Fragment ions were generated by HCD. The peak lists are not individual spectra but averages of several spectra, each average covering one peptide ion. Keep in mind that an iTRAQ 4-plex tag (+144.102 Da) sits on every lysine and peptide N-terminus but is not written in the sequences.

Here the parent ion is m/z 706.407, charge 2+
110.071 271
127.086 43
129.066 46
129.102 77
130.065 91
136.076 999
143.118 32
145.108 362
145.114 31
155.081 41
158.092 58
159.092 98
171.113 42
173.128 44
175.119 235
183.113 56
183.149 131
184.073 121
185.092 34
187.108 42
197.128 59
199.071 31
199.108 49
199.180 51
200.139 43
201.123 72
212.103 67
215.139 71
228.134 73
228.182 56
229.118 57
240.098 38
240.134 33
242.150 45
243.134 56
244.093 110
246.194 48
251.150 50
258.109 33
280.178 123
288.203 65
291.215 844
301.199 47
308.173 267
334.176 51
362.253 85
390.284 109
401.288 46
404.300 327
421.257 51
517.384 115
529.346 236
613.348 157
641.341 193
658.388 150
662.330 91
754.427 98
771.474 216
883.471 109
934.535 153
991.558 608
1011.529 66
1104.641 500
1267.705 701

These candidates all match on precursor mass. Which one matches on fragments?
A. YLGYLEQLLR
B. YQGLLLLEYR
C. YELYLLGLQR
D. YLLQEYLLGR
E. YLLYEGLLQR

A

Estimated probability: 99%
Assigned peaks: {"175.12": "y1", "288.20": "y2", "401.29": "y3", "529.35": "y4", "658.39": "y5", "771.47": "y6", "934.54": "y7", "991.56": "y8", "1104.64": "y9", "308.17": "b1", "421.26": "b2", "641.34": "b4", "754.43": "b5", "883.47": "b6", "1011.53": "b7", "158.09": "y1-NH3", "280.18": "a1", "613.35": "a4", "143.12": "internal LG-CO", "171.11": "internal LG", "215.14": "internal LE-CO", "240.10": "internal EQ-H2O", "242.15": "internal QL", "243.13": "internal LE", "258.11": "internal EQ", "334.18": "internal LGY", "136.08": "Imm-Y", "145.11": "whole tag"}